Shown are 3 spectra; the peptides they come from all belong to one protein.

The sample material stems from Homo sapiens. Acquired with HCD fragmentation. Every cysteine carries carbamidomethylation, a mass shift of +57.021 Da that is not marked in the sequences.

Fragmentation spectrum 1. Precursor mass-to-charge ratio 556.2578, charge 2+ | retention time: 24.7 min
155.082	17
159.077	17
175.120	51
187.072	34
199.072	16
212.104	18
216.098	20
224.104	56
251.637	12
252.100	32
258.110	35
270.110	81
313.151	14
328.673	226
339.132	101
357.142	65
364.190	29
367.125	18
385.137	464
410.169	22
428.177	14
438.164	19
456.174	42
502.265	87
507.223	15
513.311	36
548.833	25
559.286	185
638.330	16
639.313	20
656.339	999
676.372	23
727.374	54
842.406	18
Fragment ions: 175.120 (y1 +R), 502.265 (y4 +PTE), 559.286 (y5 +G), 656.339 (y6 +P), 328.673 (y6 2+), 727.374 (y7 +A), 364.190 (y7 2+), 842.406 (y8 +D), 199.072 (b2 +(-17.03)-QS), 270.110 (b3 +A), 385.137 (b4 +D), 456.174 (b5 +A), 638.330 (y6-H2O), 639.313 (y6-NH3), 252.100 (b3-H2O), 367.125 (b4-H2O), 438.164 (b5-H2O), 357.142 (a4), 428.177 (a5), 155.082 (internal PG), 159.077 (internal SA), 187.072 (internal AD), 258.110 (internal ADA)
Shortlist:
  (-17.03)-QSADAPGPTER - 99%

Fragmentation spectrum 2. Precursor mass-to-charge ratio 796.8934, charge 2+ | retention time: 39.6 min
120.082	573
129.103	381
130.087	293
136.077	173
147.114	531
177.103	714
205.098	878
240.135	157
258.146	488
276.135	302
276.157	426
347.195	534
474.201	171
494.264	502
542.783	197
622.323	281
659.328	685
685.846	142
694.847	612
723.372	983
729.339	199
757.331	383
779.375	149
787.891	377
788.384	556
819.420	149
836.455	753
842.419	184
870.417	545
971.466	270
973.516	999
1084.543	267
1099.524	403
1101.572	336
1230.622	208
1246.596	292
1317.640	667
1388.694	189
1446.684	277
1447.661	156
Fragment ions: 147.114 (y1 +K), 276.157 (y2 +E), 347.195 (y3 +A), 494.264 (y4 +F), 622.323 (y5 +Q), 723.372 (y6 +T), 836.455 (y7 +L), 973.516 (y8 +H), 1101.572 (y9 +Q), 1230.622 (y10 +E), 1388.694 (y12 +AS), 694.847 (y12 2+), 205.098 (b2 +GF), 276.135 (b3 +A), 757.331 (b7), 870.417 (b8 +L), 971.466 (b9 +T), 1099.524 (b10 +Q), 1246.596 (b11 +F), 1317.640 (b12 +A), 1446.684 (b13 +E), 129.103 (y1-H2O), 130.087 (y1-NH3), 258.146 (y2-H2O), 1084.543 (y9-NH3), 542.783 (y9-NH3 2+), 685.846 (y12-H2O 2+), 474.201 (b5-H2O), 177.103 (a2), 729.339 (a7), 842.419 (a8), 787.891 (precursor-H2O 2+), 788.384 (precursor-NH3 2+), 120.082 (imm(F))
Shortlist:
  GFASEQHLTQFAEK - 99%

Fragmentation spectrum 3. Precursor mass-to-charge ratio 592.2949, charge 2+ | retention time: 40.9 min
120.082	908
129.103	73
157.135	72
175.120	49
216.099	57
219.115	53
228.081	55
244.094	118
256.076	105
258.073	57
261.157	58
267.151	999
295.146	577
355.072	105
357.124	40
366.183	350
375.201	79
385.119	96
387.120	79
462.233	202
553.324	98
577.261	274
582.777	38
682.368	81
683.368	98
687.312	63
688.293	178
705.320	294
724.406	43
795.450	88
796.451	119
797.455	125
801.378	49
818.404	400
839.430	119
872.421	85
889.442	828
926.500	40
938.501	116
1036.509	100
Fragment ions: 261.157 (y2 +NK), 375.201 (y3 +N), 462.233 (y4 +S), 577.261 (y5 +D), 705.320 (y6 +Q), 818.404 (y7 +L), 889.442 (y8 +A), 1036.509 (y9 +F), 295.146 (b2 +FF), 366.183 (b3 +A), 129.103 (y1-H2O), 687.312 (y6-H2O), 688.293 (y6-NH3), 801.378 (y7-NH3), 872.421 (y8-NH3), 267.151 (a2), 216.099 (internal QD-CO), 219.115 (internal FA), 244.094 (internal QD), 120.082 (imm(F))
Shortlist:
  FFALQDSNNK - 99%

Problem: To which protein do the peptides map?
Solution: Homer protein homolog 3 (HOMER3, Q9NSC5).

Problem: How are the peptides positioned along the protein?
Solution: GFASEQHLTQFAEK (92-105), QSADAPGPTER (158-168), FFALQDSNNK (189-198).

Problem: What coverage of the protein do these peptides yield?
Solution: They cover 10% of the protein, 35 of its 361 residues.